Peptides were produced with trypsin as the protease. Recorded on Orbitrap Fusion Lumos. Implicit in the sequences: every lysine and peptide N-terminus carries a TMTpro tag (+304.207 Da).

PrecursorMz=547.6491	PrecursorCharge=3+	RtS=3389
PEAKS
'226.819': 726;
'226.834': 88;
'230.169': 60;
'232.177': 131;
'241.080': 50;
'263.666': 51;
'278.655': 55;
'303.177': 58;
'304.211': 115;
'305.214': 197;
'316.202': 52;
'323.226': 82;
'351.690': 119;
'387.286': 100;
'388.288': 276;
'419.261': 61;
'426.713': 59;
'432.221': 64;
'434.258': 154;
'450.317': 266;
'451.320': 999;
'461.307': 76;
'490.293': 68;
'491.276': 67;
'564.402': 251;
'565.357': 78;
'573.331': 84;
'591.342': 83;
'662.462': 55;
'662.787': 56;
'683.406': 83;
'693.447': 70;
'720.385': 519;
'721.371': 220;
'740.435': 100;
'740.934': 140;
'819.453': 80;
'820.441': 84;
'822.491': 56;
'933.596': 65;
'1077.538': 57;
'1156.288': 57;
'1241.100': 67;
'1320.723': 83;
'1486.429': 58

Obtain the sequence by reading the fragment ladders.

In neutral form, the 3+ precursor at m/z 547.6491 has a mass of 1639.925 Da.

Starting from water plus a proton (19.018), the y series reads from the C-terminus:
y1 451.320: +432.302 = K(+304.21)
y2 564.402: +113.082 = L/I
y3 693.447: +129.045 = tentatively E
y4 822.491: +129.044 = E
Last y -> MH+ (whole peptide): 818.44 = a gap that this step does not resolve

b ladder, starting at 1.007 for a proton, read from the N-terminus:
b1 419.261: +418.254 = N with the terminal +304.21
b2 490.293: +71.032 = A
b3 591.342: +101.049 = T
b4 720.385: +129.043 = E
b5 819.453: +99.068 = V
b7 1077.538: +258.085 = tentatively E + E
Remaining mass between the last b ion and MH+ - H2O: 545.38 = possibly K(+304.21) + L/I

Reading, N- to C-terminus: NATEVE<gap 129.045>LK (unresolved stretches are given as masses). L is written for L/I.

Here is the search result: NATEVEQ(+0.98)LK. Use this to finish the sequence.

Q(+0.98) weighs 129.043, for the gap of 129.045.
Peptide mass: 1639.928 Da (calculated).

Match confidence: firm, 99%
Peak assignments:
y1: 451.320
b4: 720.385
y2: 564.402
whole tag: 305.214
b3-H2O: 573.331
b3: 591.342
b5: 819.453
y3: 693.447
b2: 490.293
b1: 419.261
b7: 1077.538
y4: 822.491